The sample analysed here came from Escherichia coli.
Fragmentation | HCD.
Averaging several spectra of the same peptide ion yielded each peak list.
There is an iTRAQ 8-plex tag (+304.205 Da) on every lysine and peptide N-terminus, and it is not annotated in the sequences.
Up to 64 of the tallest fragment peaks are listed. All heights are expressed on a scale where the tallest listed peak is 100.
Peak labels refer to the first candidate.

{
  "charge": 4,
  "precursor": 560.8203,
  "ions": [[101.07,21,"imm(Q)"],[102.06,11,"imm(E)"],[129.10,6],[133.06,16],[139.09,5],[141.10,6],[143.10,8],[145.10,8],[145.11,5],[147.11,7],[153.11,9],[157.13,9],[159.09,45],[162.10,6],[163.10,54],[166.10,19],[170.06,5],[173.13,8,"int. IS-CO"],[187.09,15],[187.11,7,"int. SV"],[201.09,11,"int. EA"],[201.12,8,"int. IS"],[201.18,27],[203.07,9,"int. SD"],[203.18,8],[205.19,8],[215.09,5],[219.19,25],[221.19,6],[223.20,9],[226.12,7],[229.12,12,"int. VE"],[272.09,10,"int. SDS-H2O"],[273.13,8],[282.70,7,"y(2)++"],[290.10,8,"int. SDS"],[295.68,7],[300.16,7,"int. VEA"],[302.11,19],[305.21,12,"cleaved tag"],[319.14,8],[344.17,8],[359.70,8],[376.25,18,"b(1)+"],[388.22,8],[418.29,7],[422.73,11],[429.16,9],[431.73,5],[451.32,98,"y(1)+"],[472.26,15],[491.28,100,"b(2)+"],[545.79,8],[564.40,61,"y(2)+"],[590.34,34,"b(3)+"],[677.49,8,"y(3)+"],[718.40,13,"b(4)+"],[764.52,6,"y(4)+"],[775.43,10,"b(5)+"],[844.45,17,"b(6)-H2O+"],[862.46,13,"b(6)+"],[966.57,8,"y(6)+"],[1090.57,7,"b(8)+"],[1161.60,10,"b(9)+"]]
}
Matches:
  ADVQGSVEAISDSLLK (99%)
Matched intensity: 55%
Backbone bonds with an ion: 13 of 15
From protein: Translation initiation factor IF-2 (infB, P0A705)
Protein positions: 695-710
Order not fixed by the main ion series: V7-E8, S11-D12